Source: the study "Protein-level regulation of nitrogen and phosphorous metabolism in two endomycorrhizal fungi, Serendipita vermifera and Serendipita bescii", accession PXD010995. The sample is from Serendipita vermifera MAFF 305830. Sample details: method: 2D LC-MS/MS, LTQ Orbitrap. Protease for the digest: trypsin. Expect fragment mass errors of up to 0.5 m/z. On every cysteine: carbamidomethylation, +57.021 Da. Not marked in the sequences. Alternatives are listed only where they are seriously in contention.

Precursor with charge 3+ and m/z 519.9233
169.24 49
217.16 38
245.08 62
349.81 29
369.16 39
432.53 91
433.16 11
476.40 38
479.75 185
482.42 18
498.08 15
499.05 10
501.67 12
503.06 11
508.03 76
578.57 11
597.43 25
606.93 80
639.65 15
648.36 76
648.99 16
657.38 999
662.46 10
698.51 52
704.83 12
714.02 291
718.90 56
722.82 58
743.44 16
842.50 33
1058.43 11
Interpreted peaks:
- y3, 369.16
- y4, 482.42
- y5, 597.43
- y6, 698.51
- y6²⁺, 349.81
- y11²⁺, 606.93
- y12²⁺, 657.38
- y13²⁺, 722.82
- y12-H2O²⁺, 648.36
- y13-H2O²⁺, 714.02
- b8-H2O, 842.50
- a2, 217.16
Rank 1: LMTGDGWVTDLGHR - confident, 99%
Chemical formula: C67H104N20O21S
Precursor error: +4.8 ppm
Observed mass: 1556.748 Da
Order not shown by the fragments: G4-V8, G12-R14